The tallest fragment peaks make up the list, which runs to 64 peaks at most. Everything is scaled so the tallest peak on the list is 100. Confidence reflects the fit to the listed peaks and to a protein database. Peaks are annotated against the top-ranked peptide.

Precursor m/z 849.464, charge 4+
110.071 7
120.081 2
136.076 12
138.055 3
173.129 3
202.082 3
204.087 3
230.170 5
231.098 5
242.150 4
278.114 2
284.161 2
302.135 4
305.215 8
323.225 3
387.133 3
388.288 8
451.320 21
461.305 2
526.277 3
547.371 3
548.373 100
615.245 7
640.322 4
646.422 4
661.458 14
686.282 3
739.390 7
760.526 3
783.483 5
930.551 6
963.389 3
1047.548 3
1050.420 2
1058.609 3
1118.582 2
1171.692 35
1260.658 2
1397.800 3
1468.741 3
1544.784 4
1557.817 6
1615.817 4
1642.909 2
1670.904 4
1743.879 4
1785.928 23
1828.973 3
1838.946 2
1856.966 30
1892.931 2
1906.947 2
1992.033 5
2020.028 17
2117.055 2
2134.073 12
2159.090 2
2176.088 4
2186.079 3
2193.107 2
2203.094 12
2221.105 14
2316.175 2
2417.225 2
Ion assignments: 110.071 -> imm. H, 120.081 -> imm. F, 136.076 -> imm. Y, 202.082 -> internal NS, 231.098 -> internal TE, 242.150 -> b2+, 278.114 -> internal YN, 302.135 -> internal TEA, 305.215 -> intact tag, 387.133 -> internal PEC[Carbamidomethyl], 451.320 -> y1+, 526.277 -> b4+, 548.373 -> y2+, 615.245 -> internal PEC[Carbamidomethyl]LD, 640.322 -> b5+, 646.422 -> internal NVK[TMTpro], 661.458 -> y3+, 686.282 -> internal PEC[Carbamidomethyl]LDA, 739.390 -> b6+, 760.526 -> y4+, 783.483 -> internal HNVK[TMTpro], 1171.692 -> b7+, 1397.800 -> b9+, 1557.817 -> b10+, 1642.909 -> a11+, 1670.904 -> b11+, 1785.928 -> b12+, 1828.973 -> a13+, 1838.946 -> b13-H2O+, 1856.966 -> b13+, 1992.033 -> a14+, 2020.028 -> b14+, 2117.055 -> b15-NH3+, 2134.073 -> b15+, 2193.107 -> a16+, 2203.094 -> b16-H2O+, 2221.105 -> b16+, 2316.175 -> b17-H2O+, 2417.225 -> b18-H2O+
Match: IQFHNVK[TMTpro]PEC[Carbamidomethyl]LDAYNSLTEAVLPK[TMTpro]
Confidence: 0.99
Lower-ranked matches: none
Share of listed intensity explained: 83%; Cleavages seen: 17 of 23; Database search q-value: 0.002; Source protein: Nipsnap homolog 1 (Nipsnap1, A0A8I6ALY8); Residues: 104-127; Protein's organism: Rattus norvegicus; Observed mass: 3393.827 Da; Order taken from the database: I1-Q2, F3-H4, P8-E9, L17-A20

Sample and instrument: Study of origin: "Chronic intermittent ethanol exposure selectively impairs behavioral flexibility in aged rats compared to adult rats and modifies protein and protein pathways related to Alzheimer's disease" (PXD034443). In terms of species, the sample is from Rattus norvegicus. Experimental condition: material: hippocampus; time: aged (70 weeks old at start); tmt mix: ethanol gavage and water gavage rats; fraction: 4. Proteolysis was carried out with trypsin. What were the spectra measured on? Q Exactive HF.